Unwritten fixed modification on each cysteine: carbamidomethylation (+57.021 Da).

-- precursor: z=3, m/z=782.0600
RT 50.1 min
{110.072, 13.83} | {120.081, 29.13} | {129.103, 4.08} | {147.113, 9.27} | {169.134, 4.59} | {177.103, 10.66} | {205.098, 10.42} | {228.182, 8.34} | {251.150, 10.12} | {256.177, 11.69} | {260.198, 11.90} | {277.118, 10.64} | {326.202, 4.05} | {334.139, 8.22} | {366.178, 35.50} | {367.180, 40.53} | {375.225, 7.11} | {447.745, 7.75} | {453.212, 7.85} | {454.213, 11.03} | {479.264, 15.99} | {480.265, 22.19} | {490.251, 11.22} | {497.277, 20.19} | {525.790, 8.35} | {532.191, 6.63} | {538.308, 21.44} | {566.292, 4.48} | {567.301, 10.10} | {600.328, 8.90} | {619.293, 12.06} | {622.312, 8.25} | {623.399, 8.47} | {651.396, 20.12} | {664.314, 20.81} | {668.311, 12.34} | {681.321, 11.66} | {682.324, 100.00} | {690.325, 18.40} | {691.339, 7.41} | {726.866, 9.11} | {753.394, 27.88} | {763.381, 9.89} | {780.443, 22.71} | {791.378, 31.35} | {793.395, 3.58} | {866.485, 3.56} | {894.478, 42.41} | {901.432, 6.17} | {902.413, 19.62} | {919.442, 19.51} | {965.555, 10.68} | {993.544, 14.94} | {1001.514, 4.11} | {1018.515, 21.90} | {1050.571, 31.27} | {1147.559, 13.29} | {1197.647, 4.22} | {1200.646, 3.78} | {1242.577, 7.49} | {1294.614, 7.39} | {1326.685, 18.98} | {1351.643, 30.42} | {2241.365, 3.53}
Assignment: RVPANLENVGFEVQTAEDDLK [highly likely]
Mods: none
Calculated monoisotopic mass: 2343.1707 Da
Explained intensity: 57%
From protein: Complement component C6 (C6, P13671)
Protein positions: 231-251
Organism: Homo sapiens
Order not shown by the fragments: R1-V2, P3-N5
Interpreted peaks: 120.081 is b2-NH3²⁺, 129.103 is y1-H2O, 147.113 is y1, 177.103 is int(GF-CO), 205.098 is int(GF), 228.182 is a2, 256.177 is b2, 260.198 is y2, 277.118 is int(FE), 326.202 is b6²⁺, 334.139 is int(GFE), 375.225 is y3, 447.745 is b8²⁺, 490.251 is y4, 497.277 is b9²⁺, 525.790 is b10²⁺, 538.308 is b5, 619.293 is y5, 623.399 is a6, 651.396 is b6, 690.325 is y6, 780.443 is b7, 791.378 is y7, 866.485 is a8, 894.478 is b8, 901.432 is y8-H2O, 902.413 is y8-NH3, 919.442 is y8, 965.555 is a9, 993.544 is b9, 1018.515 is y9, 1050.571 is b10, 1147.559 is y10, 1197.647 is b11, 1294.614 is y11, 1326.685 is b12, 1351.643 is y12

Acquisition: Species of origin: Homo sapiens. Fragmented by HCD.